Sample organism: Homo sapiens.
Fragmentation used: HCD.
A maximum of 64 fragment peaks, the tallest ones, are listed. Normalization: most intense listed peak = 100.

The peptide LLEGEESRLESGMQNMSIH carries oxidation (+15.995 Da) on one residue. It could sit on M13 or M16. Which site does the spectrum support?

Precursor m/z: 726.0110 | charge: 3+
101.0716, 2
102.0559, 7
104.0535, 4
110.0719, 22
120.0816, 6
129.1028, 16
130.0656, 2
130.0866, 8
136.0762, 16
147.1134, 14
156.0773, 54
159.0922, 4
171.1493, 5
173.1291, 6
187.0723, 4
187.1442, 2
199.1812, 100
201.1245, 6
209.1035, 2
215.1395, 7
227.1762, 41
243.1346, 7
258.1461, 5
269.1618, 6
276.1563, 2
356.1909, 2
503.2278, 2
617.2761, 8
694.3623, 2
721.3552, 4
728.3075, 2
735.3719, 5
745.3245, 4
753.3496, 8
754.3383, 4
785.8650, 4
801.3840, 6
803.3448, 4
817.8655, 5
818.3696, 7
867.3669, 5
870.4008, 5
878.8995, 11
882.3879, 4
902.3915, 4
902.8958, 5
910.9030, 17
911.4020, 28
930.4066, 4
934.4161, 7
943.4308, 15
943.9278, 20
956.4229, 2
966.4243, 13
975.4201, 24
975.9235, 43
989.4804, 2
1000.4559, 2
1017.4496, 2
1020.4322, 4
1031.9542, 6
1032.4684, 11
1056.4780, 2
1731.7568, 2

M16 is the modified position, so the peptide reads LLEGEESRLESGMQNM[Oxidation]SIH. Looking at y4 at 503.2278, y5 at 617.2761 and y6 at 745.3245, the match is with M16, not with M13.

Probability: 0.99
Peak identities:
mz,ion
101.0716,Imm-Q
102.0559,Imm-E
104.0535,Imm-M
110.0719,Imm-H
156.0773,y1
173.1291,int SI-CO
187.0723,int EG
199.1812,a2
201.1245,int SI
215.1395,int LE-CO
227.1762,b2
243.1346,int LE
269.1618,y2
356.1909,y3
503.2278,y4
617.2761,y5
728.3075,y6-NH3
745.3245,y6
753.3496,y13 2+
785.8650,y14-CH4SO 2+
817.8655,y14 2+
818.3696,y14 2+ iso1
882.3879,y15 2+
902.3915,b16-NH3 2+
902.8958,b16-NH3 2+ iso1
910.9030,b16 2+
911.4020,b16 2+ iso1
956.4229,y9-CH4SO
966.4243,y17-H2O 2+
975.4201,y17 2+
975.9235,y17 2+ iso1
1020.4322,y9
1031.9542,y18 2+